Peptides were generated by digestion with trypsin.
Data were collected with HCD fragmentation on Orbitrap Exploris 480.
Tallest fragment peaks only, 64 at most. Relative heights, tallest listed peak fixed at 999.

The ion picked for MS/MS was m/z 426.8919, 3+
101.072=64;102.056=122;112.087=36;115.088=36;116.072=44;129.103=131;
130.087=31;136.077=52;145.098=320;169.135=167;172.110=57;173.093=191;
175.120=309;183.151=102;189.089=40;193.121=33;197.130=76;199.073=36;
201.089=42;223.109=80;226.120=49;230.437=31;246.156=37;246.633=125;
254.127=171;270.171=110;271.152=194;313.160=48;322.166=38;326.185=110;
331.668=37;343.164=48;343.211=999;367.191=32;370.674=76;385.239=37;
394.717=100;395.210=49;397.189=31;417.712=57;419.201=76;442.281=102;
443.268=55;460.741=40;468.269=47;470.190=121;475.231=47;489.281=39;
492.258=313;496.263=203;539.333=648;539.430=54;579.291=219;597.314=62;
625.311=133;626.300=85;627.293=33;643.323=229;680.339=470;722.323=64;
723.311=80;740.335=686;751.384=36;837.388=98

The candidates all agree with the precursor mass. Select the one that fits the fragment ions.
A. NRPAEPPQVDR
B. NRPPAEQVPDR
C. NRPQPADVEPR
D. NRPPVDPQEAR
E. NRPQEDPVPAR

Option E. Totals of matched b and y ions: 3 for A, 3 for B, 4 for C, 4 for D and 16 for E.

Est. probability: 99%
Annotation: y3 343.21, b6 740.34, y5 539.33, y1 175.12, b4 496.26, b2 271.15, b2-NH3 254.13, int(PV-CO) 169.14, b5 625.31, E immonium 102.06, int(PQED) 470.19, y3-NH3 326.19, y5²⁺ 270.17, y4 442.28, b7 837.39, b6-NH3 723.31, b7²⁺ 419.20, int(PV) 197.13, b6²⁺ 370.67, b6-H2O 722.32, Q immonium 101.07, a5 597.31, y3²⁺ 172.11, b2²⁺ 136.08, int(PQ) 226.12, b5²⁺ 313.16, a4 468.27, y2 246.16, R-NH3 immonium 112.09